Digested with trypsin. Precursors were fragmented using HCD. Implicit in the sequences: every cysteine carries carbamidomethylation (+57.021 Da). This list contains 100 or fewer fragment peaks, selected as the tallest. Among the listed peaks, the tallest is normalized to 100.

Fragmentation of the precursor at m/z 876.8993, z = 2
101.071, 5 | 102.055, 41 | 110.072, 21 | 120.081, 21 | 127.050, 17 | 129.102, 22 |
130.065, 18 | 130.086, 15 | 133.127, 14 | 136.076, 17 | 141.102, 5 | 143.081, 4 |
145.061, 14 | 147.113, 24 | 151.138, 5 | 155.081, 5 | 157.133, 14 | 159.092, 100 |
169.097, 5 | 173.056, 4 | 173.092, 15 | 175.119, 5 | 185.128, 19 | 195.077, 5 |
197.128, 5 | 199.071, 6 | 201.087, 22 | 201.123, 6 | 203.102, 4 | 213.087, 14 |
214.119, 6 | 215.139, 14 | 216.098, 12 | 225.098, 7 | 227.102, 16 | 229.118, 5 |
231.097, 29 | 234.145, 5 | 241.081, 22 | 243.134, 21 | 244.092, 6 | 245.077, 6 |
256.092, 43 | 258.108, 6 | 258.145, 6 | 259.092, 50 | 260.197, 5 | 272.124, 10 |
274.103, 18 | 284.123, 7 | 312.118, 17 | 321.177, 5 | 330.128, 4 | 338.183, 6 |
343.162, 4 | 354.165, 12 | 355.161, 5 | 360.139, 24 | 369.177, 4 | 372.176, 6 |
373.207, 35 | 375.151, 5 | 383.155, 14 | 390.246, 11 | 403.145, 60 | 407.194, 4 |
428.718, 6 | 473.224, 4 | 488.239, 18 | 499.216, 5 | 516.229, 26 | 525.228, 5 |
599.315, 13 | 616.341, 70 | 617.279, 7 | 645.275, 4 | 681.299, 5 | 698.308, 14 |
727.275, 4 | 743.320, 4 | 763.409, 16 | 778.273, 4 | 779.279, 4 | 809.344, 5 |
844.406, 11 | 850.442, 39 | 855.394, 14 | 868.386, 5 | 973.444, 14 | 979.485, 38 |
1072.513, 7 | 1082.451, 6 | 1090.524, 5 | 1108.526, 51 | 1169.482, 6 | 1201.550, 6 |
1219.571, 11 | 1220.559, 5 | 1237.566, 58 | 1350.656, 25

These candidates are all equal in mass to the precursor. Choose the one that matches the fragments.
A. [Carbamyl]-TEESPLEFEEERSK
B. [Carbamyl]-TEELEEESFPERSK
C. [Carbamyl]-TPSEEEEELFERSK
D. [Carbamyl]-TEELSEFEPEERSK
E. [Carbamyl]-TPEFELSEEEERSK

The peptide is [Carbamyl]-TEELEEESFPERSK (B).

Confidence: very high
Ions assigned:
| m/z | ion |
|---|---|
| 147.113 | y1 |
| 234.145 | y2 |
| 390.246 | y3 |
| 616.341 | y5 |
| 763.409 | y6 |
| 850.442 | y7 |
| 979.485 | y8 |
| 1108.526 | y9 |
| 1237.566 | y10 |
| 1350.656 | y11 |
| 145.061 | b1 |
| 274.103 | b2 |
| 403.145 | b3 |
| 516.229 | b4 |
| 645.275 | b5 |
| 129.102 | y1-H2O |
| 130.086 | y1-NH3 |
| 599.315 | y5-NH3 |
| 1090.524 | y9-H2O |
| 256.092 | b2-H2O |
| 375.151 | a3 |
| 488.239 | a4 |
| 617.279 | a5 |
| 868.386 | parent-NH3^2+ |
| 354.165 | EEL-H2O internal |
| 372.176 | EEL internal |
| 102.055 | immonium E |
| 120.081 | immonium F |